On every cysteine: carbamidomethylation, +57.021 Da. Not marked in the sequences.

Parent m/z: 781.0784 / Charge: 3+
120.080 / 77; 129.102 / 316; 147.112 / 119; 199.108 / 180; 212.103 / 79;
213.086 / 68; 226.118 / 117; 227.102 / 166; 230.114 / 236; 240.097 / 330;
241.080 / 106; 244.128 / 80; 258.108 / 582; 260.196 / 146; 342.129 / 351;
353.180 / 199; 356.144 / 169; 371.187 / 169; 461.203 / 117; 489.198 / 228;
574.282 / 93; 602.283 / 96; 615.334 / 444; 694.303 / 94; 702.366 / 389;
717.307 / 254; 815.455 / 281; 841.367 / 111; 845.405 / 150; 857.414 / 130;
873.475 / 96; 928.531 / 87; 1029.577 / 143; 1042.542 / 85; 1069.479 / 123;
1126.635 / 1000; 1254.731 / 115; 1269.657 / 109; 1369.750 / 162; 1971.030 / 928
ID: QEIPEDFLDKPTLLSPEELK (prob. 0.99)
Mods: none | Theoretical neutral mass: 2340.2101 Da | Precursor error: +1.4 ppm | Matched intensity: 88% | Bond coverage: 12 of 19 | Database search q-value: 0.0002 | Order taken from the database: Q1-E2, P4-L8, P16-E18
Identified fragments: 1126.635 y10, 1971.030 y17, 258.108 b2, 615.334 y5, 702.366 y6, 342.129 int(PED), 240.097 b2-H2O, 129.102 y1-H2O, 815.455 y7, 717.307 int(PEDFLD), 230.114 a2, 489.198 int(PEDF), 353.180 b3-H2O, 199.108 int(PT), 356.144 int(PEE), 371.187 b3, 227.102 int(PE), 1369.750 y12, 260.196 y2, 1029.577 y9, 1069.479 b9-H2O, 147.112 y1, 1254.731 y11, 841.367 b7-H2O, 241.080 b2-NH3, 602.283 int(PEDFL), 694.303 b6-H2O, 928.531 y8, 244.128 int(DK), 120.080 F immonium

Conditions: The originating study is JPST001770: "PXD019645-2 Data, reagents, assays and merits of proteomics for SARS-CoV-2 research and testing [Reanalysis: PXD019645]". Digestion: trypsin. The instrument was Orbitrap Fusion Lumos.